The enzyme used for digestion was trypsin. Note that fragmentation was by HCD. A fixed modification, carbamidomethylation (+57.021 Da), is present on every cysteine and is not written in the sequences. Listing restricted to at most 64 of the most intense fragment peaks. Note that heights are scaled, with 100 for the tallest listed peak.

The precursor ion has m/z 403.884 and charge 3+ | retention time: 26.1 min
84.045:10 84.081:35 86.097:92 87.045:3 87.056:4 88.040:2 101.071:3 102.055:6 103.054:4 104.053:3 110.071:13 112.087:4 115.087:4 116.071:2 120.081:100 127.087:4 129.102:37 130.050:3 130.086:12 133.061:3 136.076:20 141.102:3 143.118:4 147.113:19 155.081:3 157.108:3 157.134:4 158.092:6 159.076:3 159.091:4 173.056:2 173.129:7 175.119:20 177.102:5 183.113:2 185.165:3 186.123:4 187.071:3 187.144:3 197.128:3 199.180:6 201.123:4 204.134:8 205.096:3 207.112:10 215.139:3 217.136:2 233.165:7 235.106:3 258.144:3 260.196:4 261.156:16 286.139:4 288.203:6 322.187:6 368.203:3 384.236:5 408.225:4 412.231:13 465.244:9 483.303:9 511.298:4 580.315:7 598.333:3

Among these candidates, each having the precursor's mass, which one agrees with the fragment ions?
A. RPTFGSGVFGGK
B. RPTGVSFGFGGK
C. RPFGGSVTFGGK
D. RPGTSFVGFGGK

B, which is RPTGVSFGFGGK. b and y ion matches: 4 for A, 8 for B, 5 for C and 6 for D.

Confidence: high, 99%
What each peak is: 147.113 = y(1), 204.134 = y(2), 261.156 = y(3), 408.225 = y(4), 465.244 = y(5), 412.231 = b(4), 511.298 = b(5), 598.333 = b(6), 129.102 = y(1)-H2O, 130.086 = y(1)-NH3, 186.123 = y(2)-H2O, 580.315 = b(6)-H2O, 384.236 = a(4), 483.303 = a(5), 258.144 = internal-TGV, 84.081 = imm. K-NH3, 112.087 = imm. R-NH3, 120.081 = imm. F